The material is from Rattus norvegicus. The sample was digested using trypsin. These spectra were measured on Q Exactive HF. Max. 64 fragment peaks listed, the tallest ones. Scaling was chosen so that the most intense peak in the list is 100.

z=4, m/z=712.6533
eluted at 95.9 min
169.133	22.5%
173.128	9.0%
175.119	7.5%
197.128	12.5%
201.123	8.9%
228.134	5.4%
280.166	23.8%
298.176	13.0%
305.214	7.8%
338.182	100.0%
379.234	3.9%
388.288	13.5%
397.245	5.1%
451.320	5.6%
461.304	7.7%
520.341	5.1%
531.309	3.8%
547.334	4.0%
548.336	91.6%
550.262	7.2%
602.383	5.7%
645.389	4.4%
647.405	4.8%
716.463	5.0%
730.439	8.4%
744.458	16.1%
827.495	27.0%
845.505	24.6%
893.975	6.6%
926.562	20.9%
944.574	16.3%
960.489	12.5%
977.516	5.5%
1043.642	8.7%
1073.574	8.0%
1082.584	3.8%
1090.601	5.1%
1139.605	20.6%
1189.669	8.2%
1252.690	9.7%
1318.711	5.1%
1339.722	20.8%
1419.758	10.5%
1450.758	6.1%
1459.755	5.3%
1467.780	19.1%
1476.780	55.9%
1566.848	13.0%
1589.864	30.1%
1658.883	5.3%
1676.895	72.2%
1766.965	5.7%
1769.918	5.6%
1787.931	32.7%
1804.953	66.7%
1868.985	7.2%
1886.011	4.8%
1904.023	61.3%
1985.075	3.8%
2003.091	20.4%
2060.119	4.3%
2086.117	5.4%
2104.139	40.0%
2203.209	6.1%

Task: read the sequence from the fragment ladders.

For the precursor at m/z 712.6533 in charge state 4+, the neutral mass is 2846.584 Da.

Here is the y series, read from the C-terminus and starting from water plus a proton (19.018):
y1 175.119: +156.101 = R
y2 338.182: +163.063 = Y
y4 550.262: +212.080 = perhaps D + P (order unknown)
y? 977.516: +427.254 = a gap that this step does not resolve
y? 1090.601: +113.085 = L/I
y? 1189.669: +99.068 = V
y? 1318.711: +129.042 = E
y? 1419.758: +101.047 = T
y? 1476.780: +57.022 = G
y? 1589.864: +113.084 = L/I
y? 1676.895: +87.031 = S
y? 1804.953: +128.058 = Q
y? 1904.023: +99.070 = V
y? 2003.091: +99.068 = V
y? 2104.139: +101.048 = T
y? 2203.209: +99.070 = V
Delta mass, final y ion to intact peptide (MH+): 644.38 = a gap that this step does not resolve

From the N-terminus, the b series, with one proton (1.007) as its origin:
b2 548.336: +547.329 = perhaps D + K(+304.21) (order unknown)
b3 645.389: +97.053 = P
b4 744.458: +99.069 = V
b5 845.505: +101.047 = T
b6 944.574: +99.069 = V
b7 1043.642: +99.068 = V

Sequence with mass gaps: <gap 547.329>PVTVVQSLGTEVL<gap 427.254><gap 212.080>YR. L = Leu or Ile.

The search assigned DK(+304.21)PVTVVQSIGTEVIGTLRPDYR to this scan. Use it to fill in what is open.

547.329 = DK(+304.21) (calculated 547.329)
427.254 = GTLR (calculated 427.254)
212.080 = PD (calculated 212.080)
Its calculated mass is 2846.583 Da, and the precursor gives 2846.584.

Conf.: probable, 95%
Peak assignments: {"PV-CO internal": 169.133, "VT-CO internal": 173.128, "y1": 175.119, "PV internal": 197.128, "VT internal": 201.123, "VQ internal": 228.134, "PVT-H2O internal": 280.166, "PVT internal": 298.176, "cleaved tag": 305.214, "y2": 338.182, "PVTV internal": 397.245, "a2": 520.341, "b2-NH3": 531.309, "b2": 548.336, "y4": 550.262, "b3": 645.389, "a4": 716.463, "b4": 744.458, "b5-H2O": 827.495, "b5": 845.505, "y16-H2O++": 893.975, "b6-H2O": 926.562, "b6": 944.574, "y8-NH3": 960.489, "y8": 977.516, "b7": 1043.642, "y9-NH3": 1073.574, "y9": 1090.601, "y10": 1189.669, "y11": 1318.711, "y12": 1419.758, "y13-NH3": 1459.755, "y13": 1476.780, "y14": 1589.864, "y15-H2O": 1658.883, "y15": 1676.895, "y16-NH3": 1787.931, "y16": 1804.953, "y17-H2O": 1886.011, "y17": 1904.023, "y18-H2O": 1985.075, "y18": 2003.091, "y19-H2O": 2086.117, "y19": 2104.139, "y20": 2203.209}